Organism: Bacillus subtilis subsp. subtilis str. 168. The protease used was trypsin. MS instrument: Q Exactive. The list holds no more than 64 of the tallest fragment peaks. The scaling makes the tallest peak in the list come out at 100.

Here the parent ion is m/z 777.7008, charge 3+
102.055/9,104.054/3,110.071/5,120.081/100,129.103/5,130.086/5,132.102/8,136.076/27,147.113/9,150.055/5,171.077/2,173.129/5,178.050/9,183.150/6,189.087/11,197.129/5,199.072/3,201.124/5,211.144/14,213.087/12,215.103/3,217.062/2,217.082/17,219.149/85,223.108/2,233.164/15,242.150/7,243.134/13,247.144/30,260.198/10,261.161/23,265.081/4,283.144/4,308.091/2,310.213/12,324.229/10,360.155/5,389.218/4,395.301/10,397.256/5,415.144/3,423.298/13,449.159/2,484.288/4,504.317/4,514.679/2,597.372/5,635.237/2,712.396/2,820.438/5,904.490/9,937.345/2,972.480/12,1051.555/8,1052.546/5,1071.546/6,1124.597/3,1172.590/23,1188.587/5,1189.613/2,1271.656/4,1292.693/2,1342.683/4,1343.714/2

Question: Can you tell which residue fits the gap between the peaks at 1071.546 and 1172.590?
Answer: Here the gap is 101.044, a match for threonine (T) with its residue mass of 101.048.

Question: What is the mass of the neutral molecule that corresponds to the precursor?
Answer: The expression (m/z − 1.00728) × 3 evaluates to 2330.081 Da.

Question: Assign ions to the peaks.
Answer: 102.055 [Imm-E], 104.054 [Imm-M], 110.071 [Imm-H], 120.081 [Imm-F], 129.103 [y1-H2O], 130.086 [y1-NH3], 136.076 [Imm-Y], 147.113 [y1], 173.129 [internal VT-CO], 189.087 [internal DT-CO], 199.072 [internal DT-H2O], 201.124 [internal VT], 217.082 [internal DT], 219.149 [a2], 247.144 [b2], 260.198 [y2], 360.155 [internal VME], 397.256 [y3], 484.288 [y4], 597.372 [y5], 712.396 [y6], 972.480 [y8], 1071.546 [y9], 1172.590 [y10], 1271.656 [y11], 1342.683 [y12]

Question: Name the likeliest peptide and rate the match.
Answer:
#1 VFYSDTEM[Oxidation]AVTVMEDLSHLK, probability 0.99

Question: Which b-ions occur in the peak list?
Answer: b2.

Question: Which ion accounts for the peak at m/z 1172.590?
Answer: It is y10 at m/z 1172.590: the last 10 residues (TVMEDLSHLK), charge 1+.